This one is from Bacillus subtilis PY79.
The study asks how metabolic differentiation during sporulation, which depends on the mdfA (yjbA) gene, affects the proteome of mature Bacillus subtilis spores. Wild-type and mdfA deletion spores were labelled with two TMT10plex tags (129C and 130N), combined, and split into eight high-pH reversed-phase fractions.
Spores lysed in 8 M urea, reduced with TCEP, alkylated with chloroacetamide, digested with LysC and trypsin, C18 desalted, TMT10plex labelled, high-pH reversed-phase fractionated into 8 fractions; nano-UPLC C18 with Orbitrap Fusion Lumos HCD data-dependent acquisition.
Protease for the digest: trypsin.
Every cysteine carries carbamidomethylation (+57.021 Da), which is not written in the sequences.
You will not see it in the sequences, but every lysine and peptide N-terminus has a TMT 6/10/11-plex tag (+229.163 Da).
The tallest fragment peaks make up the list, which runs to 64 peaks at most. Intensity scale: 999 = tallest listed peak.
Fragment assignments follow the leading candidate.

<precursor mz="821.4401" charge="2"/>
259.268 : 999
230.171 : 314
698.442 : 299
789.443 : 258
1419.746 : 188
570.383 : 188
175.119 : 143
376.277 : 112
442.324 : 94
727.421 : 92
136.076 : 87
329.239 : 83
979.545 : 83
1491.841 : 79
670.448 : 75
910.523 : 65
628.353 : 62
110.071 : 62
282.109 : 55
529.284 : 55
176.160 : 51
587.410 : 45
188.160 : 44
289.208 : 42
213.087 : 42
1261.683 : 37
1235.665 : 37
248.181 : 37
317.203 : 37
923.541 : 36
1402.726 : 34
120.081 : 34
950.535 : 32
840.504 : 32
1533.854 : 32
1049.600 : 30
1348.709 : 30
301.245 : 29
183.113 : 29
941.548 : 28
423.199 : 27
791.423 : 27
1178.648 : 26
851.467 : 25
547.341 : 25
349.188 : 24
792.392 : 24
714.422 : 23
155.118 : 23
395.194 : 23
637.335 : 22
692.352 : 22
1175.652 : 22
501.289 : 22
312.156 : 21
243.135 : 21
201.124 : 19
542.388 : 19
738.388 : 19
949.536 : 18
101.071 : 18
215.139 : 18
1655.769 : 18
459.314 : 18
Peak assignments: whole tag at 230.171, parent-CH4SO++ at 789.443, y1 at 175.119, b5-CH4SO at 727.421, Y immonium at 136.076, b4-CH4SO at 628.353, b3-CH4SO at 529.284, a1 at 289.208, y11-CH4SO at 1261.683, b1 at 317.203, y8 at 950.535, b6-CH4SO at 840.504, y9 at 1049.600, b5 at 791.423, y10 at 1178.648, y7 at 851.467, y5 at 637.335, b4 at 692.352, b9-CH4SO at 1175.652, y6 at 738.388
Putative peptide: SM(ox)EVVLTYALDR
How sure: probable
Molecular formula: C69[13C]4H121N16[15N]O23S; Calculated mass: 1640.8646 Da; Mass error: +0.6 ppm; Protein match: Thioredoxin-like protein SkfH (skfH, O31430); Location: 75-86; Order not fixed by the main ion series: Y8-D11